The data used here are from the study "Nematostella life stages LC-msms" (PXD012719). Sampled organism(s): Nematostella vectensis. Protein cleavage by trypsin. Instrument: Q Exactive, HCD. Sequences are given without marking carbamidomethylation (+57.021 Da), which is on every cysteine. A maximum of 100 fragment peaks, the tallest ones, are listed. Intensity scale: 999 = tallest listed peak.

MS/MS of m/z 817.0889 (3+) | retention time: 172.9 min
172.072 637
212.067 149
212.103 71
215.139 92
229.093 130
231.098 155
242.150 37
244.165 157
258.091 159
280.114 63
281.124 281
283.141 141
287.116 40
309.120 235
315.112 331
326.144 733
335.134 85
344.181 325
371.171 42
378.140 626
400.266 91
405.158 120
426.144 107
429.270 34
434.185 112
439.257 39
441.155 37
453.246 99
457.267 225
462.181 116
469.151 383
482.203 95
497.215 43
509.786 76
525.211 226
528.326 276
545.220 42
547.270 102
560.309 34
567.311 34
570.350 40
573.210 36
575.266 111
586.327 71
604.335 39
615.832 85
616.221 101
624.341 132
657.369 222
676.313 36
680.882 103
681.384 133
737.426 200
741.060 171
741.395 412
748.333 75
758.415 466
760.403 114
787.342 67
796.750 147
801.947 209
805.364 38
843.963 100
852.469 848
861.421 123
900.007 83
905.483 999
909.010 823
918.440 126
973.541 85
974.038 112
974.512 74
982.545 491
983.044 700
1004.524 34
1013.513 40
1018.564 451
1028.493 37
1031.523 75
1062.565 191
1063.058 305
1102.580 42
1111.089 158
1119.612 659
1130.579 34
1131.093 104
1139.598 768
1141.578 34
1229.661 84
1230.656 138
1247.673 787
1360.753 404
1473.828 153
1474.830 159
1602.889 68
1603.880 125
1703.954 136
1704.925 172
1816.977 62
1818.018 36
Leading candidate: (carb)-QGPCFLTELIQTIFTEQRPK
Match confidence: leaning, 80%
Precursor neutral mass: 2448.245 Da
Fragment matches:
172.072: b1
212.067: b2-17
215.139: int LT
229.093: b2
231.098: int TE
242.150: int IQ
244.165: y2
258.091: int PC
309.120: b3-17
315.112: int GPC
326.144: b3
344.181: int LTE
400.266: y3
405.158: int PCF
453.246: y7^2
457.267: int LTEL
462.181: int GPCF
469.151: b4-17
509.786: y8^2
528.326: y4
560.309: y9^2
615.832: y10-17^2
616.221: b5-17
624.341: y10^2
657.369: y5
680.882: y11^2
681.384: y11^2 M+1
737.426: y12^2
741.060: y18^3
741.395: y6-17
748.333: int PCFLTE
758.415: y6
801.947: y13^2
843.963: y14-17^2
852.469: y14^2
900.007: y15-18^2
905.483: y7
909.010: y15^2
973.541: y16-18^2
974.038: y16-17^2
982.545: y16^2
983.044: y16^2 M+1
1018.564: y8
1062.565: y17^2
1063.058: y17^2 M+1
1102.580: y9-17
1111.089: y18^2
1119.612: y9
1131.093: y19-17^2
1139.598: y19^2
1229.661: y10-18
1230.656: y10-17
1247.673: y10
1360.753: y11
1473.828: y12
1474.830: y12 M+1
1602.889: y13
1603.880: y13 M+1